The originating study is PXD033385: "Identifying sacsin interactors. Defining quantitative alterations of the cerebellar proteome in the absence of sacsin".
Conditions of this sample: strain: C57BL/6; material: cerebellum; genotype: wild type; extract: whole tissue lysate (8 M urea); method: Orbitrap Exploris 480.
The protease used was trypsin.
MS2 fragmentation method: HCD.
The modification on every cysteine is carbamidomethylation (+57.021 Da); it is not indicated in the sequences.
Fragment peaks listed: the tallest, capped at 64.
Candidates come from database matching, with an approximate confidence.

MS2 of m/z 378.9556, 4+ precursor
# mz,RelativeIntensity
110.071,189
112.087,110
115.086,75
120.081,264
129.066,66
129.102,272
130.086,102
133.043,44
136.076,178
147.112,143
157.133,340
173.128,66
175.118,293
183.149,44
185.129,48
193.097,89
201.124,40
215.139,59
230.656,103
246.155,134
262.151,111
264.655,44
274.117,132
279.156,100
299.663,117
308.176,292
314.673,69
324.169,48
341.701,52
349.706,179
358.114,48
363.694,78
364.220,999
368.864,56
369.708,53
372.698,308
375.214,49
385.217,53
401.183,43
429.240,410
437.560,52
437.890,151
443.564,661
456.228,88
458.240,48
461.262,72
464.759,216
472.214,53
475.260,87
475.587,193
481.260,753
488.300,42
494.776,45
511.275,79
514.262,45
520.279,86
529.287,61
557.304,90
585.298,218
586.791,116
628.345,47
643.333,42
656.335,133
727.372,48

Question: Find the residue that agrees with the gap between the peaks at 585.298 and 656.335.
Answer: Observed 71.037, residue mass 71.037, matched to alanine (A).

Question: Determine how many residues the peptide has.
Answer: Length: 12 residues.

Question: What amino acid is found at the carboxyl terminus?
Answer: R, arginine.

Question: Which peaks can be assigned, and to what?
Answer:
* 110.071 = imm(H)
* 112.087 = imm(R-NH3)
* 120.081 = imm(F)
* 157.133 = a_2
* 175.118 = y_1
* 185.129 = b_2
* 299.663 = y_4-NH3^2
* 308.176 = y_4^2
* 363.694 = y_5-H2O^2
* 372.698 = y_5^2
* 385.217 = b_7^2
* 429.240 = y_6^2
* 443.564 = y_10^3
* 461.262 = y_3-NH3
* 464.759 = y_7^2
* 472.214 = RDEA internal
* 481.260 = y_11^3
* 514.262 = IRDE internal
* 520.279 = y_8-H2O^2
* 557.304 = a_5
* 585.298 = b_5
* 586.791 = y_9^2
* 628.345 = a_6
* 656.335 = b_6

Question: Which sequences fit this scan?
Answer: AIRDEAIEHFRR
Certainty: firm, 99%
Competing matches: none found

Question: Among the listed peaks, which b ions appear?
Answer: b2, b5, b6 and b7.

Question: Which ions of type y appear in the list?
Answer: y1, y4, y5, y6, y7, y9, y10 and y11.

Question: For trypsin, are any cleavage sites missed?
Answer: The number of missed sites is 2: after R3 and R11.

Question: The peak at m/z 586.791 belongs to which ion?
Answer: The peak at m/z 586.791 is the ion y_9^2, which here means the last 9 residues (DEAIEHFRR), charge 2+.